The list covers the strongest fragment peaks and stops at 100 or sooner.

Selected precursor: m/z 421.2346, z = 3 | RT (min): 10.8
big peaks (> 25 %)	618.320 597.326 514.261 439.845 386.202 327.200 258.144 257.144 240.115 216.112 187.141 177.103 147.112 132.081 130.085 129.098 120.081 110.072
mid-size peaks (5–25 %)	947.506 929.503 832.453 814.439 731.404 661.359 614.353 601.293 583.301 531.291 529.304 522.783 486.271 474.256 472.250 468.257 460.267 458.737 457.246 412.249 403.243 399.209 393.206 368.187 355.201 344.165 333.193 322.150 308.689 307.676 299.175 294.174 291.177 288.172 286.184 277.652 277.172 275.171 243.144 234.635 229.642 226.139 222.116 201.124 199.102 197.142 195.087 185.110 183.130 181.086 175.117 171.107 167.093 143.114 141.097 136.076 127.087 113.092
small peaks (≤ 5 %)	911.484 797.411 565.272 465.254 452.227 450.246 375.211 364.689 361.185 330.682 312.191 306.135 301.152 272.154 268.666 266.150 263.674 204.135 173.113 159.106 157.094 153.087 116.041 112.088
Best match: (+57.02)-FKPTLSQQQK [favoured, 75%] / FK(+57.02)PTLSQQQK [outside chance, 10%]
The site of the modification is ambiguous.
Peak assignments for the leading candidate: y(1) 147.11, y(2) 275.17, y(5) 618.32, y(7) 832.45, y(8) 929.50, y(8)^2 465.25, y(9)^2 529.30, b(2) 333.19, b(4) 531.29, b(4)^2 266.15, b(6) 731.40, y(1)-NH3 130.09, y(2)-NH3 258.14, y(3)-NH3 386.20, y(5)-NH3 601.29, y(5)-NH3^2 301.15, y(7)-H2O 814.44, y(8)-H2O 911.48, b(4)-NH3 514.26, b(4)-H2O^2 257.14, a(1) 177.10, int. PTL 312.19, int. KPT 327.20, imm(F) 120.08

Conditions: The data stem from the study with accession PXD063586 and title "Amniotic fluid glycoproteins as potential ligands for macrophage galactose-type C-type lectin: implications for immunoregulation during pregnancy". The origin of the sample is Homo sapiens. The study tests whether human amniotic fluid glycoproteins bind the macrophage galactose-type C-type lectin (MGL, CLEC10A), a possible immunoregulatory route during pregnancy. Amniotic fluid proteins were isolated by MGL pull-down and by the GalNAc-binding lectins WFL and VVL, and identified by LC-MS/MS. MGL-isolated proteins were also separated by gel into fractions. Experimental condition: material: amniotic fluid. The protease here was trypsin. The instrument used was Orbitrap Exploris 480.